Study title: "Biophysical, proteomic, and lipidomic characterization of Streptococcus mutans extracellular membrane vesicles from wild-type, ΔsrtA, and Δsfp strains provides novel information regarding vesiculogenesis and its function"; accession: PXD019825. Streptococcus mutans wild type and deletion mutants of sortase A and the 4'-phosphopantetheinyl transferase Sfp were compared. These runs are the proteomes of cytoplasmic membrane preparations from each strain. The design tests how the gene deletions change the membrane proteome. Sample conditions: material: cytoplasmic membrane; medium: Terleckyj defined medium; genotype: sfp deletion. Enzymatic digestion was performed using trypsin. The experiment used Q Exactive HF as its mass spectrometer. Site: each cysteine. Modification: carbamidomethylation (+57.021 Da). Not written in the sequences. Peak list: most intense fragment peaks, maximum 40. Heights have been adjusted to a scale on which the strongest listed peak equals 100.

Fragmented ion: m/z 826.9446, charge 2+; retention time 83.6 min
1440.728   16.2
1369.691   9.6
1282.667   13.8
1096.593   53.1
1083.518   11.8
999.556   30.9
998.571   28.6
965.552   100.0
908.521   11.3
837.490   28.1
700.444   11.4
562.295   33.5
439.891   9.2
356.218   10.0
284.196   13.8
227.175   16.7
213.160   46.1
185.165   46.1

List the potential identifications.
VIASWMGAHAVELLR
Conf.: very likely, 90%
Other possibilities: -

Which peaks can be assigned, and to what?
185.17 -> a2; 213.16 -> b2; 227.18 -> int. LL; 284.20 -> b3; 356.22 -> int. ELL; 562.30 -> b11++; 700.44 -> y6; 837.49 -> y7; 908.52 -> y8; 965.55 -> y9; 1096.59 -> y10; 1282.67 -> y11; 1369.69 -> y12; 1440.73 -> y13

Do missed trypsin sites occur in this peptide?
No missed sites.

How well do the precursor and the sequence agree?
The m/z calculates to 826.9507, so the error is -7.4 ppm.